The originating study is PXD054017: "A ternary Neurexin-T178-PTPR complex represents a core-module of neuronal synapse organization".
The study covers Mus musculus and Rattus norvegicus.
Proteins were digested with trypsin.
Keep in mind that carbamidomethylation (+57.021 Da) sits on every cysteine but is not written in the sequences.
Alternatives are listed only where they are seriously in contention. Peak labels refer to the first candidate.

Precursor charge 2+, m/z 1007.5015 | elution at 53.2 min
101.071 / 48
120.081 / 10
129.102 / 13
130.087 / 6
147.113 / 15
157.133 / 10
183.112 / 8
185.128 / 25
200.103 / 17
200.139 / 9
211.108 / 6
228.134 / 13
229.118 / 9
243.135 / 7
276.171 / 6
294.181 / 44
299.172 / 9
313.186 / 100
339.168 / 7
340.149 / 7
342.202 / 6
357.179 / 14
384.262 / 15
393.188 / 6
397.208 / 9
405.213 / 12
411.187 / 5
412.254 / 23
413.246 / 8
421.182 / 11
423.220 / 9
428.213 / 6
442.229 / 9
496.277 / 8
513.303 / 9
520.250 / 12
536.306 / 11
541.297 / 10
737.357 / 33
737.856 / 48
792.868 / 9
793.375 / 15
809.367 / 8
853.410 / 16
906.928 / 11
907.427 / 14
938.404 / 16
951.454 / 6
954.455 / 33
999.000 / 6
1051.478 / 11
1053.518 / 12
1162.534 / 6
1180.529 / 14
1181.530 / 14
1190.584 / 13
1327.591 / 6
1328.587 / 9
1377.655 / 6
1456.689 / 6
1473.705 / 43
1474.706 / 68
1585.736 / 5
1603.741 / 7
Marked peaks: 147.113 = y1 | 294.181 = y2 | 423.220 = y3 | 536.306 = y4 | 853.410 = y7 | 954.455 = y8 | 1053.518 = y9 | 1190.584 = y10 | 1473.705 = y13 | 737.357 = y13++ | 185.128 = b2 | 313.186 = b3 | 412.254 = b4 | 541.297 = b5 | 129.102 = y1-H2O | 130.087 = y1-NH3 | 276.171 = y2-H2O | 405.213 = y3-H2O | 1456.689 = y13-NH3 | 792.868 = y14-H2O++ | 906.928 = y16-NH3++ | 157.133 = a2 | 384.262 = a4 | 513.303 = a5 | 200.103 = int(AQ) | 200.139 = int(QV-CO) | 211.108 = int(VE-H2O) | 228.134 = int(QV) | 229.118 = int(VE) | 243.135 = int(EL) | 299.172 = int(AQV) | 339.168 = int(QVE-H2O) | 357.179 = int(QVE) | 421.182 = int(PGEH) | 428.213 = int(AQVE) | 520.250 = int(PGEHV) | 101.071 = Imm-Q | 120.081 = Imm-F | 737.856 = y13++ iso1 | 793.375 = y14-H2O++ iso1 | 907.427 = y16-NH3++ iso1 | 1474.706 = y13 iso1
Sequences that fit: {"LAQVEPGEHVTGMELEFK": 0.99}
PTMs: none; Molecular formula: C89H140N22O29S; Monoisotopic mass: 2012.9877 Da; Precursor neutral mass: 2012.988 Da